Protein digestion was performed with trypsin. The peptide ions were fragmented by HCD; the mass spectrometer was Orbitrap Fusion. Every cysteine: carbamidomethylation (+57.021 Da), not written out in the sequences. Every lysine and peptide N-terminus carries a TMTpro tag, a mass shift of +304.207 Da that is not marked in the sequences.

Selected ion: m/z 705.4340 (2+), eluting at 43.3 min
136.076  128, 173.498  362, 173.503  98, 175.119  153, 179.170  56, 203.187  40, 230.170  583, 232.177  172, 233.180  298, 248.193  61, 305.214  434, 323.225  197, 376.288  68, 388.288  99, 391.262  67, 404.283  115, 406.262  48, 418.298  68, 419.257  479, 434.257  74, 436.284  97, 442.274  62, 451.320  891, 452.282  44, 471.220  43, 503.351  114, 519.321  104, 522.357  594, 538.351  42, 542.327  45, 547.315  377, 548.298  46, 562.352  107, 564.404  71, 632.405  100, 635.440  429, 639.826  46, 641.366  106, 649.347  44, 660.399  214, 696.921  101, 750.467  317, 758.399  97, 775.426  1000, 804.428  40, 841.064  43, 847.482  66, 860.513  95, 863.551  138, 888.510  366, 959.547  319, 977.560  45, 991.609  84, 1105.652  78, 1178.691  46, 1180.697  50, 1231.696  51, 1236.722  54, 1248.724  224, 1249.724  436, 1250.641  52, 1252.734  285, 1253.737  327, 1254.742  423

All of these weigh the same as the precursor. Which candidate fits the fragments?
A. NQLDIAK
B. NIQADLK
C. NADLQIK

Result: A, NQLDIAK. b and y ions matched in the spectrum: 12 for A, 7 for B and 5 for C.

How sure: confident
Fragment ions: y1 = 451.320; y2 = 522.357; y3 = 635.440; y4 = 750.467; y5 = 863.551; y6 = 991.609; b1 = 419.257; b2 = 547.315; b3 = 660.399; b4 = 775.426; b5 = 888.510; b6 = 959.547; b4-NH3 = 758.399; a1 = 391.262; a2 = 519.321; a3 = 632.405; a5 = 860.513; precursor-NH3^2 = 696.921; tag ion = 305.214